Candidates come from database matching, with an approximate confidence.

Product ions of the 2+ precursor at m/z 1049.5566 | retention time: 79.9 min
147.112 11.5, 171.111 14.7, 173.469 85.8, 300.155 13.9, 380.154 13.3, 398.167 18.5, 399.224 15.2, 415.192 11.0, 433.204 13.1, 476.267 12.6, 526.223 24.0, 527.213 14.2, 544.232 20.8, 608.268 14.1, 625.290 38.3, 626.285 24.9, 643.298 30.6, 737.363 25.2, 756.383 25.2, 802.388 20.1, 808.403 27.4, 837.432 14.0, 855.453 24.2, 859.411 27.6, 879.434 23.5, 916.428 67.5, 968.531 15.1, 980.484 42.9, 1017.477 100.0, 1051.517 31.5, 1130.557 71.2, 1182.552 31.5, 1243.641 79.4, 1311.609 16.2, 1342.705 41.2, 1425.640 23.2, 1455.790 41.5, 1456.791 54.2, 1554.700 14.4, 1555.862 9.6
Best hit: EGTQQVLVLITGGPSQDEVK (99%)
Chemical formula: C90H152N24O33
Theoretical neutral mass: 2097.0954 Da
Error: +1.6 ppm
Matched intensity: 61%
Bonds covered: 10 of 19
Precursor neutral mass: 2097.099 Da
Stretches of unproven order: E1-Q5, P14-V19
Annotation:
147.112	y1
398.167	b4-H2O
415.192	int GTQQ
526.223	b5-H2O
544.232	b5
625.290	b6-H2O
643.298	b6
756.383	b7
802.388	y7
837.432	b8-H2O
855.453	b8
859.411	y8
916.428	y9
968.531	b9
1017.477	y10
1130.557	y11
1243.641	y12
1342.705	y13
1455.790	y14
1456.791	y14 iso1

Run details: organism=Labeo rohita. Conditions of this sample: material: intestine tissue; treatment: vehicle (PBS injection); time: 48 hours post infection. The protease used was trypsin. The peptide ions were fragmented by HCD; the mass spectrometer was Orbitrap Fusion.